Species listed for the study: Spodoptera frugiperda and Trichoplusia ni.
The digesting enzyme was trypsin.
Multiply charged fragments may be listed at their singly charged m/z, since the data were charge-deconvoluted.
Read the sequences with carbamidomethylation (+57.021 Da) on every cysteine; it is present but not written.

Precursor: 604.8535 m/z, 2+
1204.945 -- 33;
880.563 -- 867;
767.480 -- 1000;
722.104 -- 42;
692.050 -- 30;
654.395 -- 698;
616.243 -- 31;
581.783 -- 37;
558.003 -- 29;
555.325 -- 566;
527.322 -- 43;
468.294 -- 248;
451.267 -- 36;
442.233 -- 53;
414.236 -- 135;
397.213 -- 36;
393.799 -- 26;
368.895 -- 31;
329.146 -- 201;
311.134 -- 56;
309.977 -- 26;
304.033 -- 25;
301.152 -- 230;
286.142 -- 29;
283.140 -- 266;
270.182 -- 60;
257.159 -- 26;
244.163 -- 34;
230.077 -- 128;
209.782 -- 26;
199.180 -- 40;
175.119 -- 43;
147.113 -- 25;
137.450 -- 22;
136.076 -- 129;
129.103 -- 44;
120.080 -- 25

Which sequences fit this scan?
GDGVILVSPPVR
Confidence: almost certain, 99%

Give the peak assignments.
y1: 175.119
y4: 468.294
y5: 555.325
y6: 654.395
y7: 767.480
y8: 880.563
b3: 230.077
b4: 329.146
b5: 442.233
y2-NH3: 257.159
y4-NH3: 451.267
b4-H2O: 311.134
a4: 301.152
a5: 414.236
GVI internal: 270.182

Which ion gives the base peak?
The peak at m/z 767.480 is the ion y7, which here means the last 7 residues (LVSPPVR), charge 1+.

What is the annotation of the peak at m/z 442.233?
m/z 442.233 = b5; the first 5 residues (GDGVI), charge 1+.